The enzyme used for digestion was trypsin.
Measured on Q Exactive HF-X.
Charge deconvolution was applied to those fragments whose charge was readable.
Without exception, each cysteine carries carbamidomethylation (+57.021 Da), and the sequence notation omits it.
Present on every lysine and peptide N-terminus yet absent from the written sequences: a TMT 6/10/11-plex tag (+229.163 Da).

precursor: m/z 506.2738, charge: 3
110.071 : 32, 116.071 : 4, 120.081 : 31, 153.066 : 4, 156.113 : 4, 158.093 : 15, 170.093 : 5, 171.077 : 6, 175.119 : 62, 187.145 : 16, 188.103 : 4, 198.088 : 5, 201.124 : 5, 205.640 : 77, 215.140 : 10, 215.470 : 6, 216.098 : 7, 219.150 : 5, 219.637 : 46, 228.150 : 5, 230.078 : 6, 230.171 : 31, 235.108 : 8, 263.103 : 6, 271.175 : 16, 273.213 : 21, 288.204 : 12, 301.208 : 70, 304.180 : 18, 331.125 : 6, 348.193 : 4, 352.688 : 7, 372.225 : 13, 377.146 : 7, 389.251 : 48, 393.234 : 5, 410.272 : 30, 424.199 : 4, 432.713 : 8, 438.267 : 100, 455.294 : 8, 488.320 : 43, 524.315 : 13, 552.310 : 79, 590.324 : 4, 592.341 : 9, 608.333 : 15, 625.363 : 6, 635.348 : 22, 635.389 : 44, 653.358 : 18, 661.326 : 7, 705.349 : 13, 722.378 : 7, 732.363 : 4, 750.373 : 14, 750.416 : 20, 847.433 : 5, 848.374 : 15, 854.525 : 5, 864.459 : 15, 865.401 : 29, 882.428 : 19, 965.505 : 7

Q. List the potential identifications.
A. AHNTNDFVTLR (99%)

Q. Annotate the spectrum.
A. 175.12 (y1) | 288.20 (y2) | 389.25 (y3) | 488.32 (y4) | 635.39 (y5) | 750.42 (y6) | 864.46 (y7) | 965.51 (y8) | 301.21 (b1) | 438.27 (b2) | 219.64 (b2^2+) | 552.31 (b3) | 653.36 (b4) | 882.43 (b6) | 158.09 (y1-17) | 271.18 (y2-17) | 372.23 (y3-17) | 847.43 (y7-17) | 635.35 (b4-18) | 750.37 (b5-17) | 865.40 (b6-17) | 432.71 (b6-18^2+) | 273.21 (a1) | 410.27 (a2) | 524.32 (a3) | 625.36 (a4) | 187.15 (internal TL-28) | 188.10 (internal NT-28) | 198.09 (internal NT-18) | 201.12 (internal VT) | 215.14 (internal TL) | 216.10 (internal NT) | 230.08 (internal ND) | 235.11 (internal DF-28) | 263.10 (internal DF) | 331.13 (internal TND) | 348.19 (internal FVT) | 377.15 (internal NDF) | 110.07 (immonium H) | 120.08 (immonium F) | 230.17 (cleaved tag)

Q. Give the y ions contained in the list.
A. y1, y2, y3, y4, y5, y6, y7 and y8.

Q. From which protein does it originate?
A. Sortilin-related receptor (SORL1, Q92673), residues 1635 to 1645.

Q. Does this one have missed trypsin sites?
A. None.

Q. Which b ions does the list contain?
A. b1, b2, b3, b4 and b6.